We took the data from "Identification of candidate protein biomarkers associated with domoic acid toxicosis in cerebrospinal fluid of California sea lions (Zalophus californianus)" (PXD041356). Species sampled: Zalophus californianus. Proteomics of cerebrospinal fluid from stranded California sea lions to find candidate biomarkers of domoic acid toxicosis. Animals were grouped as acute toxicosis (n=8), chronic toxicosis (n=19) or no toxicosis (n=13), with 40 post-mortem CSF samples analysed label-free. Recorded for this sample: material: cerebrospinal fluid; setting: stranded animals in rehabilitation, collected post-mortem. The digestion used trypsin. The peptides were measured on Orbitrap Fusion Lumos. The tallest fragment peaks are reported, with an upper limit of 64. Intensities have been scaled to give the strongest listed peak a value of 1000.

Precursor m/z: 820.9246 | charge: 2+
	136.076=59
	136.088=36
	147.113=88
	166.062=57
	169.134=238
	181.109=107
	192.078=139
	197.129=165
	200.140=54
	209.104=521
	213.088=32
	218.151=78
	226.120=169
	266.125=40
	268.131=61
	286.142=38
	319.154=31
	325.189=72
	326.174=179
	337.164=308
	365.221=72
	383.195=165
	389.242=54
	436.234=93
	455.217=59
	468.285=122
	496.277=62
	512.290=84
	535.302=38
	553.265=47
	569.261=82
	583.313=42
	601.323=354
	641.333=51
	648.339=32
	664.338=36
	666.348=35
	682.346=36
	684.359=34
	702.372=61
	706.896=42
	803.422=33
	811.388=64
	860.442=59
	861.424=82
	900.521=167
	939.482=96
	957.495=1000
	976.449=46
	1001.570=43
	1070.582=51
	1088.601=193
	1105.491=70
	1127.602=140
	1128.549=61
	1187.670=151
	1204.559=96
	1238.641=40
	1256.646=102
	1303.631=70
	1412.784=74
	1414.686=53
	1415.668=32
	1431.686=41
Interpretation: TSPVEGLPGTTPDLEK (prob. 99%)
Intensity explained: 43% | Bond coverage: 11 of 15 | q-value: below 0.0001 | Order not shown by the fragments: T1-P3, P12-D13, L14-E15
Peak labels:
	136.076=59 ?
	136.088=36 ?
	147.113=88 y1
	166.062=57 ?
	169.134=238 ?
	181.109=107 ?
	192.078=139 ?
	197.129=165 ?
	200.140=54 ?
	209.104=521 ?
	213.088=32 ?
	218.151=78 ?
	226.120=169 ?
	266.125=40 ?
	268.131=61 b3-H2O
	286.142=38 b3
	319.154=31 ?
	325.189=72 int. GLPG
	326.174=179 int. PVE
	337.164=308 ?
	365.221=72 ?
	383.195=165 int. PVEG
	389.242=54 y3
	436.234=93 ?
	455.217=59 int. PDLE
	468.285=122 ?
	496.277=62 int. PVEGL
	512.290=84 ?
	535.302=38 ?
	553.265=47 b6-H2O
	569.261=82 int. PGTTPD
	583.313=42 y5-H2O
	601.323=354 y5
	641.333=51 ?
	648.339=32 ?
	664.338=36 ?
	666.348=35 b7-H2O
	682.346=36 ?
	684.359=34 b7
	702.372=61 y6
	706.896=42 ?
	803.422=33 y7
	811.388=64 ?
	860.442=59 y8
	861.424=82 ?
	900.521=167 ?
	939.482=96 b10
	957.495=1000 y9
	976.449=46 ?
	1001.570=43 ?
	1070.582=51 y10
	1088.601=193 ?
	1105.491=70 ?
	1127.602=140 y11
	1128.549=61 ?
	1187.670=151 ?
	1204.559=96 ?
	1238.641=40 y12-H2O
	1256.646=102 y12
	1303.631=70 ?
	1412.784=74 ?
	1414.686=53 ?
	1415.668=32 ?
	1431.686=41 ?
Further peaks fit a co-eluting peptide: AHQVVEDGYEFFAK [z=2] - b2 209.10, y2 218.15, b3 337.16, y3 365.22, b4 436.23, y4 512.29, b5 535.30, y5 641.33, y7 861.42, y8 976.45, y9 1105.49, y10 1204.56, y11 1303.63, y12 1431.69